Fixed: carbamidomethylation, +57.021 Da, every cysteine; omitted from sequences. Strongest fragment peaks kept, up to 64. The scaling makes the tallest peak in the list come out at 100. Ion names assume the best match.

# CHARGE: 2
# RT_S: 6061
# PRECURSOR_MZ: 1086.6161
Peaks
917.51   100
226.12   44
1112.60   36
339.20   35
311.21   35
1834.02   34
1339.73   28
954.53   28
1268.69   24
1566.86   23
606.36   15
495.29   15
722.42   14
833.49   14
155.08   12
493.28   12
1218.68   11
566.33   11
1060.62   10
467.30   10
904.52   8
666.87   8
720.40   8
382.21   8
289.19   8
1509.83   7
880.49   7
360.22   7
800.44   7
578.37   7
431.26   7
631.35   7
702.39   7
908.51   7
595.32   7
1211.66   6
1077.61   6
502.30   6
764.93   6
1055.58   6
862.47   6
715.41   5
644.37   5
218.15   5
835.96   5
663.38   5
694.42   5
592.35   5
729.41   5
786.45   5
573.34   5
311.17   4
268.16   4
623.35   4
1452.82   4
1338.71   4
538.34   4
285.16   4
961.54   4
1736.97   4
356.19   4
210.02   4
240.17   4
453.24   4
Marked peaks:
* 218.15 = y2 +AK
* 289.19 = y3 +A
* 360.22 = y4 +A
* 431.26 = y5 +A
* 502.30 = y6 +A
* 573.34 = y7 +A
* 644.37 = y8 +A
* 715.41 = y9 +A
* 786.45 = y10 +A
* 954.53 = y12 +PA
* 1055.58 = y13 +T
* 1112.60 = y14 +G
* 1211.66 = y15 +V
* 1268.69 = y16 +G
* 1339.73 = y17 +A
* 1452.82 = y18 +I
* 1509.83 = y19 +G
* 1566.86 = y20 +G
* 1736.97 = y22 +GI
* 1834.02 = y23 +P
* 917.51 = y23^2
* 155.08 = b2 +PG
* 226.12 = b3 +A
* 339.20 = b4 +I
* 493.28 = b6 +PG
* 606.36 = b7 +I
* 663.38 = b8 +G
* 720.40 = b9 +G
* 833.49 = b10 +I
* 904.52 = b11 +A
* 961.54 = b12 +G
* 1060.62 = b13 +V
* 1218.68 = b15 +GT
* 908.51 = y23-H2O^2
* 702.39 = b9-H2O
* 311.21 = a4
* 578.37 = a7
* 1077.61 = prec-H2O^2
* 268.16 = int IPG
* 285.16 = int GIGG
* 311.17 = int PAAA
* 382.21 = int PGIGG
* 453.24 = int PAAAAA
* 495.29 = int PGIGGI
Proposed sequence: PGAIPGIGGIAGVGTPAAAAAAAAAAK
Assignment confidence: highly likely, 90%
Modifications: none
Theoretical neutral mass: 2171.2063 Da
Cleavages seen: 23 of 26
Protein: Elastin (ELN, P15502)
Protein positions: 286-312
Measured neutral mass: 2171.218 Da
Residues whose order the peaks leave open: P1-G2, P16-A17, A26-K27

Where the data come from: Organism(s): Homo sapiens. Experimental condition: material: lung tissue; clinical group: adjacent non-malignant lung tissue; method: nanoLC-MS/MS, Q Exactive Plus, data-dependent, label-free. The fragmentation method was HCD.